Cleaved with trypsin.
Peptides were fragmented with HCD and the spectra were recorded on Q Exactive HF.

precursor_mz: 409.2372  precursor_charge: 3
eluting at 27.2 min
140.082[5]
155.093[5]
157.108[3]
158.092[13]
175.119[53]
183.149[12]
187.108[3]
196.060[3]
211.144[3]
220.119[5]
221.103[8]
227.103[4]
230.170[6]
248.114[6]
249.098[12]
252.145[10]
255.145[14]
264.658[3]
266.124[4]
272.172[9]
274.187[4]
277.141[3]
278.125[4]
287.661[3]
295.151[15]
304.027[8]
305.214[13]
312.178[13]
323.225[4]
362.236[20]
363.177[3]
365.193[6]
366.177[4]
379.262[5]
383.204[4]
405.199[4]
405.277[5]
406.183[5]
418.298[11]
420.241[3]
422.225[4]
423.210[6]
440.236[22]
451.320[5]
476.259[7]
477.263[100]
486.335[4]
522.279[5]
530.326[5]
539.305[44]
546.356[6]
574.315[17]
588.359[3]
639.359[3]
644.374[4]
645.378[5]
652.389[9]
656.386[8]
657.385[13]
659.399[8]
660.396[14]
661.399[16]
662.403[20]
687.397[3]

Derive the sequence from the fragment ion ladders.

Precursor (3+) at m/z 409.2372: neutral mass 1224.690 Da.

The y-ion series, read from the C-terminus, with a start of 19.018 (water plus a proton):
y1 175.119: +156.101 = R
y2 312.178: +137.059 = H
y3 440.236: +128.058 = Q
y4 539.305: +99.069 = V
y5 652.389: +113.084 = L/I
Between the last y ion and the whole peptide (MH+): 573.31 = unidentified residues

b ions, from the N-terminus, starting at a proton (1.007):
b1 362.236: +361.229 = G with the terminal +304.21
b2 477.263: +115.027 = D
b3 574.315: +97.052 = P
b4 687.397: +113.082 = L/I

[+304.2071]-GDPIVQHR, calculated mass 1224.690 Da, is the peptide that was matched. These steps cannot tell L from I.

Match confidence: 99%
Fragment matches: 157.108 [y1-H2O], 158.092 [y1-NH3], 175.119 [y1], 183.149 [int(PI-CO)], 211.144 [int(PI)], 266.124 [int(QH)], 295.151 [y2-NH3], 305.214 [whole tag], 312.178 [y2], 362.236 [b1], 365.193 [int(VQH)], 422.225 [y3-H2O], 423.210 [y3-NH3], 440.236 [y3], 477.263 [b2], 522.279 [y4-NH3], 539.305 [y4], 574.315 [b3], 652.389 [y5], 687.397 [b4]